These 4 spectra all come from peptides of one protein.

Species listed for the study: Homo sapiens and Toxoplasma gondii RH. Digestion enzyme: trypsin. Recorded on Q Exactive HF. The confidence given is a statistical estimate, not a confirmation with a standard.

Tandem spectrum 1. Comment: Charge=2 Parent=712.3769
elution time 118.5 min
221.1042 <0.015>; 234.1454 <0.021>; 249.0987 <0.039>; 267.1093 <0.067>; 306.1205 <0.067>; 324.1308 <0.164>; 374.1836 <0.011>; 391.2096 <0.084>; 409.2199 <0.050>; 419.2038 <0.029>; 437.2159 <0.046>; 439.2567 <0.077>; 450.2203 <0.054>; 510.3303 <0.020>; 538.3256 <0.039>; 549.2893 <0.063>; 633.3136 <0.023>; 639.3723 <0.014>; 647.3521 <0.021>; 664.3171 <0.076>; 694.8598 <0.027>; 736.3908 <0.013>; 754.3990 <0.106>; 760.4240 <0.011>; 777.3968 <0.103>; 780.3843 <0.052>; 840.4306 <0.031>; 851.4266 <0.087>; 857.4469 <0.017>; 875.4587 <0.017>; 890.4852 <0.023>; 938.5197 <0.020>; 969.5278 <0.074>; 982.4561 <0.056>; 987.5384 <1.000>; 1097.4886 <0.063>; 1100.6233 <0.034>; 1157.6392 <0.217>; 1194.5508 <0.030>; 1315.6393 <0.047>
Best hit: EHGIPLLDVTDSK, 0.99
Peak identities:
ion	m/z
y2	234.1454
y4	450.2203
y5	549.2893
y6	664.3171
y7	777.3968
y8	890.4852
y9	987.5384
y10	1100.6233
y11	1157.6392
b2	267.1093
b3	324.1308
b4	437.2159
b6	647.3521
b8	875.4587
y9-H2O	969.5278
b2-H2O	249.0987
b3-H2O	306.1205
b4-H2O	419.2038
b8-H2O	857.4469
a4	409.2199
internal PLLD	439.2567
internal PLLDV	538.3256
internal PLLDVT	639.3723

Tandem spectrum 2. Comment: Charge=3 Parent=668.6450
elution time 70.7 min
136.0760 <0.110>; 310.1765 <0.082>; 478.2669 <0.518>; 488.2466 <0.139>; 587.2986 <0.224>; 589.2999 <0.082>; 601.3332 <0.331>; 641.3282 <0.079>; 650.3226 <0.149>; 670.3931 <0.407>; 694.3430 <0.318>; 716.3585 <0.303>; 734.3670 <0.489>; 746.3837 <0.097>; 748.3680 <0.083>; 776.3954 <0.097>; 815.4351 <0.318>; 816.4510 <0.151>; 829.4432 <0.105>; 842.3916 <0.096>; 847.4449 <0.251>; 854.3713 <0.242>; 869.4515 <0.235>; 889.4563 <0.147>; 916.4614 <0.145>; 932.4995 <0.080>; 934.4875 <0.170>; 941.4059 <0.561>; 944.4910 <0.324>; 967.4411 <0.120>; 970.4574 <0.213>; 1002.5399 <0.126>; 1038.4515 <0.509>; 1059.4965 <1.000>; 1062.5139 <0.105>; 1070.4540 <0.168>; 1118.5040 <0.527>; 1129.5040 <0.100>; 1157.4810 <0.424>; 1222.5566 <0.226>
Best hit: KAQVC[+57.0215]FLSESC[+57.0215]SEPAYK, 0.99
Peak identities:
ion	m/z
y2	310.1765
y4	478.2669
y6	694.3430
y7	854.3713
y8	941.4059
y9	1070.4540
y10	1157.4810
b5	587.2986
b6	734.3670
b7	847.4449
b8	934.4875
y5-H2O	589.2999
b6-H2O	716.3585
b7-H2O	829.4432
immonium Y	136.0760

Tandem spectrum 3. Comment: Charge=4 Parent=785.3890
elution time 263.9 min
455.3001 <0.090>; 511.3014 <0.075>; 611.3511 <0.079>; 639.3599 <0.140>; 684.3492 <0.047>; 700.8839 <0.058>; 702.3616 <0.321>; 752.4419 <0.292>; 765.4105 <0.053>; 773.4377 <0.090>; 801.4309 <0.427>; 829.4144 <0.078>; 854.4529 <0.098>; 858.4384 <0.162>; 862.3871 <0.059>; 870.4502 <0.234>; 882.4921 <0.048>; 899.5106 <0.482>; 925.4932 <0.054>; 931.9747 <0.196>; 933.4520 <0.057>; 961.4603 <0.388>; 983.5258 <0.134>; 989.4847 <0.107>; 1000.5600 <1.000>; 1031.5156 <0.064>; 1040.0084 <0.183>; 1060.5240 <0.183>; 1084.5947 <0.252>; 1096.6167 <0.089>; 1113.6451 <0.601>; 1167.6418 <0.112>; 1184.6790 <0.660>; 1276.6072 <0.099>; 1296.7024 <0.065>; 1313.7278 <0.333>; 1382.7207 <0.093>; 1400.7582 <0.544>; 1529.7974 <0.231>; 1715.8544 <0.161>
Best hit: KVVGASC[+57.0215]VC[+57.0215]VTDFGEESEALTFLQNHIK, 0.99
Peak identities:
ion	m/z
y4	511.3014
y5	639.3599
y6	752.4419
y7	899.5106
y8	1000.5600
y9	1113.6451
y10	1184.6790
y11	1313.7278
y12	1400.7582
y12++	700.8839
y13	1529.7974
y13++	765.4105
y15	1715.8544
y15++	858.4384
y16++	931.9747
y17++	989.4847
y18++	1040.0084
b5	455.3001
b7	702.3616
b8	801.4309
b9	961.4603
b10	1060.5240
b12	1276.6072
y7-NH3	882.4921
y8-NH3	983.5258
y9-NH3	1096.6167
y10-NH3	1167.6418
y11-NH3	1296.7024
b7-H2O	684.3492
a8	773.4377

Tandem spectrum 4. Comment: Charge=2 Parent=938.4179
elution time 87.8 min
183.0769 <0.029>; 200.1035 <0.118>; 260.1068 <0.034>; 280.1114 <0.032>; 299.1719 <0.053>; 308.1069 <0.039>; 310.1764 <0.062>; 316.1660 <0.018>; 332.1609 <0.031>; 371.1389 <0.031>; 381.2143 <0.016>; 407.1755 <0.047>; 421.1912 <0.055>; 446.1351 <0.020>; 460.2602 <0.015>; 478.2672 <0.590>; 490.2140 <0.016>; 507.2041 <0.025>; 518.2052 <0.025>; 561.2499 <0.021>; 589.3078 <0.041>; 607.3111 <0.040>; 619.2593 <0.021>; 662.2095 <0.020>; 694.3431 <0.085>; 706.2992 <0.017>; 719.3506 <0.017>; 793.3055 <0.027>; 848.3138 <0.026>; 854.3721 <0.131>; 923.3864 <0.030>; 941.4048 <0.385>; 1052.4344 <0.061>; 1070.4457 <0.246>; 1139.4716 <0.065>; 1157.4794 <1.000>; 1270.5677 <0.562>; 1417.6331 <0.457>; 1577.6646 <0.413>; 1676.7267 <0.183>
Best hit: AQVC[+57.0215]FLSESC[+57.0215]SEPAYK, 0.99
Peak identities:
ion	m/z
y2	310.1764
y3	381.2143
y4	478.2672
y5	607.3111
y6	694.3431
y7	854.3721
y8	941.4048
y9	1070.4457
y10	1157.4794
y11	1270.5677
y12	1417.6331
y13	1577.6646
y14	1676.7267
b2	200.1035
b3	299.1719
b6	719.3506
y8-H2O	923.3864
y9-H2O	1052.4344
y10-H2O	1139.4716
b2-NH3	183.0769
internal VC[+57.0215]	260.1068
internal C[+57.0215]F-CO	280.1114
internal C[+57.0215]F	308.1069
internal PAY	332.1609
internal VC[+57.0215]F	407.1755
internal C[+57.0215]FL	421.1912

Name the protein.
40S ribosomal protein S12 (BN1205_044050, B9Q056, Toxoplasma gondii).

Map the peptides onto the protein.
KAQVCFLSESCSEPAYK (56-72), AQVCFLSESCSEPAYK (57-72), EHGIPLLDVTDSK (81-93), KVVGASCVCVTDFGEESEALTFLQNHIK (112-139).

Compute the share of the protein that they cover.
Coverage = 58/142 residues = 41%.